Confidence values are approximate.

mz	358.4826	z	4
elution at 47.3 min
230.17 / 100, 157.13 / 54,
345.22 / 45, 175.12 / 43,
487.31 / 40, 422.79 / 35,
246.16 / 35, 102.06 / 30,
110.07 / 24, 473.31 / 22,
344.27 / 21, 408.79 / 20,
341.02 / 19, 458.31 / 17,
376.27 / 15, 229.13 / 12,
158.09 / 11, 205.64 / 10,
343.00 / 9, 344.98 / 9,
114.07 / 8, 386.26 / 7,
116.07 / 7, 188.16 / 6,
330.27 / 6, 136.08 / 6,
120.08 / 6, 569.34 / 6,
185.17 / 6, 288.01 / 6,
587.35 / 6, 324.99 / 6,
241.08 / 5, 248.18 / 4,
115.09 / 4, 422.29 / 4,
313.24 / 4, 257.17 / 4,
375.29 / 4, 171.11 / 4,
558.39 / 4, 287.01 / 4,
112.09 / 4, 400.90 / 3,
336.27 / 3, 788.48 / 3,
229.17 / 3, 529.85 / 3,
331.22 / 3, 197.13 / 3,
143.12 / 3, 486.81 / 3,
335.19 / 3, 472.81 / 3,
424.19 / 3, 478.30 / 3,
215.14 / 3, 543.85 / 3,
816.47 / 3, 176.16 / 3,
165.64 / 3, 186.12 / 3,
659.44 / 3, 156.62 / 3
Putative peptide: (tmt)-KK(tmt)EELVAR
Confidence: favoured
Alternative assignments: K(tmt)K(tmt)EELVAR, outside chance
The peaks do not settle the modification site.
Neutral mass: 1429.901 Da
Fragment assignments for the leading candidate:
m/z 102.06: Imm-E
m/z 112.09: Imm-R-17
m/z 158.09: y1-17
m/z 175.12: y1
m/z 229.13: y2-17
m/z 230.17: whole tag
m/z 246.16: y2
m/z 330.27: a1
m/z 345.22: y3
m/z 422.79: b3^2
m/z 458.31: y4
m/z 478.30: b4-18^2
m/z 487.31: b4^2
m/z 543.85: b5^2
m/z 569.34: y5-18
m/z 587.35: y5

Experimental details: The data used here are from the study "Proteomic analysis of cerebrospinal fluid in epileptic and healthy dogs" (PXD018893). This sample is of Canis lupus familiaris origin. Recorded for this sample: material: cerebrospinal fluid. enzyme=trypsin. Data were collected on Q Exactive Plus.